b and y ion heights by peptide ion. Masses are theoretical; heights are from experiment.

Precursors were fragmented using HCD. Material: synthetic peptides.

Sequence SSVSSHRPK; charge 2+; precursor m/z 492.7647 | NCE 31
147.113 107 y1
175.071 244 b2
244.166 410 y2
269.166 30 y4(2+)
274.140 98 b3
312.682 109 y5(2+)
356.198 293 y6(2+)
361.172 38 b4
400.267 140 y3
405.733 335 y7(2+)
449.249 167 y8(2+)
537.326 239 y4
624.358 405 y5
711.390 999 y6
741.364 159 b7
810.458 215 y7

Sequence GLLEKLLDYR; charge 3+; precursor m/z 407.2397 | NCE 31
171.113 119 b2
175.119 68 y1
284.197 16 b3
338.182 999 y2
340.192 5 y5(2+)
404.240 176 y6(2+)
413.239 6 b4
453.209 200 y3
468.761 46 y7(2+)
525.303 65 y8(2+)
566.293 344 y4
654.419 29 b6
679.377 506 y5
807.472 271 y6
936.515 79 y7

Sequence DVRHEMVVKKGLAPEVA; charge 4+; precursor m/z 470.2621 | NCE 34
189.123 363 y2
215.103 32 b2
254.635 107 b4(2+)
319.156 794 b5(2+)
371.204 146 b3
384.677 999 b6(2+)
408.229 15 b10(3+)
415.219 17 y4
434.211 665 b7(2+)
464.931 56 b12(3+)
483.745 143 b8(2+)
488.610 598 b13(3+)
508.263 266 b4
520.961 421 b14(3+)
547.792 23 b9(2+)
555.315 196 y15(3+)
563.975 621 b15(3+)
588.338 43 y16(3+)
596.998 36 b16(3+)
611.840 59 b10(2+)
637.305 346 b5
640.351 54 b11(2+)
696.893 112 b12(2+)
732.411 602 b13(2+)
768.346 244 b6
780.938 29 b14(2+)
832.469 24 y15(2+)
845.459 315 b15(2+)
867.414 205 b7
966.483 183 b8
1094.578 54 b9

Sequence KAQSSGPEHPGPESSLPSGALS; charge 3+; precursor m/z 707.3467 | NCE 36
106.050 158 y1
110.071 749 Imm-H
200.139 51 b2
219.134 336 y2
502.262 64 b5
531.277 142 y6
651.807 87 b13(2+)
738.839 378 b15(2+)
781.378 503 y16(2+)
785.379 88 b8
795.381 999 b16(2+)
887.424 73 b18(2+)
915.935 257 b19(2+)
922.438 306 b9
951.453 454 b20(2+)

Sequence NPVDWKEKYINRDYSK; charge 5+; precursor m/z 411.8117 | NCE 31
147.113 999 y1
212.103 81 b2
234.145 220 y2
311.171 85 b3
353.514 71 y8(3+)
391.693 273 y6(2+)
397.208 248 y3
439.226 79 y10(3+)
448.235 338 y7(2+)
481.925 293 y11(3+)
499.259 78 b8(2+)
529.767 388 y8(2+)
543.951 210 y12(3+)
582.293 155 y13(3+)
593.814 70 y9(2+)
615.316 112 y14(3+)
658.336 269 y10(2+)
722.383 113 y11(2+)
782.379 86 y6

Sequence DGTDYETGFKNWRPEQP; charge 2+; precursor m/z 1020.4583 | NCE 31
274.103 180 b3
389.130 414 b4
470.225 317 y4
552.194 270 b5
626.326 417 y5
680.344 380 y11(2+)
744.865 273 y12(2+)
812.405 414 y6
826.397 643 y13(2+)
883.910 159 y14(2+)
898.897 202 b15(2+)
926.448 895 y7
962.927 999 b16(2+)
962.945 999 y16(2+)
1054.543 660 y8
1201.611 134 y9
1258.633 509 y10
1359.680 302 y11
1488.723 177 y12

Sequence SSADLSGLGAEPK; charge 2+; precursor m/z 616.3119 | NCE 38
147.113 231 y1
175.071 339 b2
244.166 999 y2
246.108 62 b3
361.135 343 b4
373.208 66 y3
444.245 67 y4
474.219 26 b5
501.267 249 y5
614.351 72 y6
671.372 253 y7
758.404 464 y8
871.488 132 y9
986.515 136 y10
1057.552 86 y11

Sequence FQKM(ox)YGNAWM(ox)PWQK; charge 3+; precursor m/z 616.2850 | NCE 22
147.113 143 y1
275.171 81 y2
276.134 244 b2
276.136 244 b4(2+)
279.655 40 y4(2+)
353.173 89 y5(2+)
357.668 15 b5(2+)
386.178 60 b6(2+)
404.229 23 b3
443.200 151 b7(2+)
446.213 351 y6(2+)
461.251 33 y3
478.718 336 b8(2+)
481.731 113 y7(2+)
538.753 44 y8(2+)
551.265 26 b4
558.303 999 y4
567.263 36 y9(2+)
571.758 260 b9(2+)
645.276 359 b10(2+)
648.795 21 y10(2+)
705.339 618 y5
714.328 46 b5
722.313 27 y11(2+)
771.349 53 b6
786.360 667 y12(2+)
850.390 127 y13(2+)
850.871 173 b13(2+)
885.392 90 b7
891.418 547 y6
956.429 165 b8
962.455 164 y7
1076.498 71 y8
1133.520 19 y9
1142.509 28 b9
1289.544 29 b10

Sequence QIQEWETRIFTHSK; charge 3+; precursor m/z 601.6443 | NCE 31
147.113 196 y1
234.145 347 y2
242.150 304 b2
370.208 29 b3
371.204 122 y3
444.756 36 y7(2+)
472.251 91 y4
495.280 482 y8(2+)
536.265 53 b8(2+)
559.801 486 y9(2+)
619.320 97 y5
652.841 930 y10(2+)
717.362 965 y11(2+)
732.404 61 y6
781.392 999 y12(2+)
785.394 23 b12(2+)
814.373 25 b6
828.910 106 b13(2+)
837.934 109 y13(2+)
888.505 22 y7
989.553 41 y8
1071.522 35 b8
1304.675 21 y10
1433.717 21 y11

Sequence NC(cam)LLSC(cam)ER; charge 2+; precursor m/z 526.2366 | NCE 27
175.119 182 y1
275.081 700 b2
304.162 35 y2
332.658 10 y5(2+)
388.165 426 b3
464.192 151 y3
469.215 103 y7(2+)
501.249 41 b4
551.224 772 y4
588.281 7 b5
664.308 999 y5
777.392 869 y6
937.423 28 y7

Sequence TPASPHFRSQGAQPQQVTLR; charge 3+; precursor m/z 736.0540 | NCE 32
175.119 80 y1
199.108 187 b2
270.145 173 b3
288.203 6 y2
357.177 207 b4
372.722 5 y6(2+)
389.251 46 y3
421.248 245 y7(2+)
447.733 7 b8(2+)
454.230 8 b5
485.277 5 y8(2+)
488.319 45 y4
491.249 15 b9(2+)
555.278 36 b10(2+)
583.789 30 b11(2+)
591.289 8 b6
616.378 78 y5
619.307 85 b12(2+)
683.337 217 b13(2+)
734.903 68 y13(2+)
744.436 51 y6
795.892 19 b15(2+)
808.437 146 y14(2+)
841.489 563 y7
859.922 18 b16(2+)
876.966 120 y15(2+)
894.458 6 b8
909.456 8 b17(2+)
925.493 999 y16(2+)
969.009 398 y17(2+)
981.490 7 b9
1004.527 414 y18(2+)
1040.585 7 y9
1053.054 63 y19(2+)
1097.606 42 y10
1237.607 25 b12
1312.697 8 y12
1365.666 33 b13

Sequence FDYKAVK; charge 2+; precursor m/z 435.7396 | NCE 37
147.113 999 y1
246.181 208 y2
263.103 288 b2
317.218 486 y3
445.313 261 y4
608.377 421 y5
625.298 150 b5
723.404 293 y6

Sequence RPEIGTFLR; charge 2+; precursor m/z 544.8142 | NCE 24
175.119 918 y1
254.161 395 b2
383.204 360 b3
457.758 87 b8(2+)
466.764 93 y8(2+)
496.288 90 b4
654.357 118 b6
706.425 441 y6
801.425 459 b7
835.467 311 y7
914.509 834 b8
932.520 999 y8